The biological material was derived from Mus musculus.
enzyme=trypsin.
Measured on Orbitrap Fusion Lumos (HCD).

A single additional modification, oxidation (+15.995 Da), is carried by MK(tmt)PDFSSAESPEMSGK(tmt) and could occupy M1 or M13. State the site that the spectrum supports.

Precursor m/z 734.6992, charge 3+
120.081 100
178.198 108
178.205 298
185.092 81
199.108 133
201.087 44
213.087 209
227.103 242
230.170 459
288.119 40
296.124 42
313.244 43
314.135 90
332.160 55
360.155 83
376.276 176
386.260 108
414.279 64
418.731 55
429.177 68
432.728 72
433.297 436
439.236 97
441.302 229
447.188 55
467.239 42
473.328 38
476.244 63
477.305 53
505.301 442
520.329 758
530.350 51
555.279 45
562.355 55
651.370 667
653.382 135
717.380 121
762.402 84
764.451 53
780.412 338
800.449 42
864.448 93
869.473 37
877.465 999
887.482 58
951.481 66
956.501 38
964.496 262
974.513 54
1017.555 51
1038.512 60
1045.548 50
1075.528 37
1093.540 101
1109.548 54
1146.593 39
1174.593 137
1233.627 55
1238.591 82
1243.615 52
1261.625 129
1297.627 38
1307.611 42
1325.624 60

M1 fits b2 at 505.301, y4 at 651.370 and y6 at 877.465; the alternative, M13, fails to. The modification sits at M1, so the peptide is M(ox)K(tmt)PDFSSAESPEMSGK(tmt).

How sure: almost certain
Assigned peaks: 376.276 -> y1 | 433.297 -> y2 | 520.329 -> y3 | 651.370 -> y4 | 780.412 -> y5 | 877.465 -> y6 | 439.236 -> y6(2+) | 964.496 -> y7 | 1093.540 -> y8 | 505.301 -> b2 | 717.380 -> b4 | 864.448 -> b5 | 432.728 -> b5(2+) | 951.481 -> b6 | 476.244 -> b6(2+) | 1038.512 -> b7 | 1109.548 -> b8 | 555.279 -> b8(2+) | 1238.591 -> b9 | 1325.624 -> b10 | 762.402 -> y5-18 | 1075.528 -> y8-18 | 441.302 -> b2-64 | 653.382 -> b4-64 | 800.449 -> b5-64 | 887.482 -> b6-64 | 467.239 -> b6-18(2+) | 974.513 -> b7-64 | 1045.548 -> b8-64 | 1174.593 -> b9-64 | 1261.625 -> b10-64 | 1307.611 -> b10-18 | 477.305 -> a2 | 1297.627 -> a10 | 185.092 -> int SP | 199.108 -> int PE-28 | 201.087 -> int AE | 213.087 -> int PD | 227.103 -> int PE | 288.119 -> int SAE | 296.124 -> int ESP-18 | 314.135 -> int ESP | 360.155 -> int PDF | 447.188 -> int PDFS | 120.081 -> immonium F | 230.170 -> cleaved tag